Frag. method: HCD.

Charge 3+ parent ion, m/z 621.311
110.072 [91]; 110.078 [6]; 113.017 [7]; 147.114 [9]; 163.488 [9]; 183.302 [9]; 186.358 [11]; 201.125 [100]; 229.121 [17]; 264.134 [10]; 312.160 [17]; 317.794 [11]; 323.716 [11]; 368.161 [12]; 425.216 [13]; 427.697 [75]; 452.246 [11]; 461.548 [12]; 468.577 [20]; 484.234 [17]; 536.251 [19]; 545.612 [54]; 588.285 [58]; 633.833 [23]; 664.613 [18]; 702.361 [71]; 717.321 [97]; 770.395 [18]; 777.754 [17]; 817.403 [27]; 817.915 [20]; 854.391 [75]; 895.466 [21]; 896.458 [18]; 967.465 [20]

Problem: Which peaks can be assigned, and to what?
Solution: [(425.216, "y3+ +YSR"), (588.285, "y4+ +Y"), (717.321, "y5+ +E"), (854.391, "y6+ +H"), (427.697, "y6++"), (967.465, "y7+ +I"), (484.234, "y7++"), (633.833, "y10++ +SVL"), (702.361, "y11++ +H"), (817.403, "y13++ +TE"), (229.121, "b2+ +DI"), (895.466, "b8+"), (312.160, "b3-H2O+"), (201.125, "a2+"), (368.161, "TEH internal"), (110.072, "imm. H")]

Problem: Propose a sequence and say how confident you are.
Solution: DITEHSVLIHEYYSR (almost certain, 99%)

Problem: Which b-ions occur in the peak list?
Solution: b2 and b8.